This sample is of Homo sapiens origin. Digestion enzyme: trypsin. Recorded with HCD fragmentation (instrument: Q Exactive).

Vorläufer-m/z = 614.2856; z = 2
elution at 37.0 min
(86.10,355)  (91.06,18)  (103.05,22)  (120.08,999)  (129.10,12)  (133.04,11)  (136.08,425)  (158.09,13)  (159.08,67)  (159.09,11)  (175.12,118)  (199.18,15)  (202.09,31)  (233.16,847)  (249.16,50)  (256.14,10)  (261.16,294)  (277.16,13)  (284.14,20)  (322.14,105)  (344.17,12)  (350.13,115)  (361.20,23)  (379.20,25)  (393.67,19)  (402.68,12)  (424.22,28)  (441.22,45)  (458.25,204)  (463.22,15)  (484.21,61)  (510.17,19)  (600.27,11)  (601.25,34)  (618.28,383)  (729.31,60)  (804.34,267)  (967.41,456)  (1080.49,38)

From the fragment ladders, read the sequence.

The 2+ precursor at m/z 614.2856 corresponds to a neutral mass of 1226.557 Da.

y ions read from the C-terminal end; the starting point is water plus a proton (19.018):
y1 175.12: +156.10 = R
y2 361.20: +186.08 = W
y3 458.25: +97.05 = P
y4 618.28: +160.03 = C(+57.02)
y5 804.34: +186.06 = E(+57.02)
y6 967.41: +163.07 = Y
y7 1080.49: +113.08 = L/I
Delta mass, final y ion to intact peptide (MH+): 147.07 = F

b-ion ladder, read starting at the N-terminus, from a single proton (1.007):
b2 261.16: +260.15 = a gap consistent with F + L/I
b3 424.22: +163.06 = Y

So the match is FLYE[+57.0215]C[+57.0215]PWR, and its mass works out to 1226.554 Da. Note that the steps do not separate L from I.

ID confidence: 90%
Fragment assignments: {"imm. F": 120.08, "a2": 233.16, "y6": 967.41, "imm. Y": 136.08, "y4": 618.28, "imm. L/I": 86.10, "b2": 261.16, "y5": 804.34, "y3": 458.25, "y1": 175.12, "internal YE[+57.0215]": 350.13, "internal YE[+57.0215]-CO": 322.14, "y6^2": 484.21, "internal LY-CO": 249.16, "y3-NH3": 441.22, "y7": 1080.49, "y4-NH3": 601.25, "b3": 424.22, "y2": 361.20, "internal PW": 284.14, "y5-H2O^2": 393.67, "internal YE[+57.0215]C[+57.0215]": 510.17, "internal LYE[+57.0215]": 463.22, "y1-NH3": 158.09, "internal LY": 277.16, "y5^2": 402.68, "y2-NH3": 344.17, "imm. W": 159.09, "imm. C(cam)": 133.04, "y4-H2O": 600.27, "internal PW-CO": 256.14}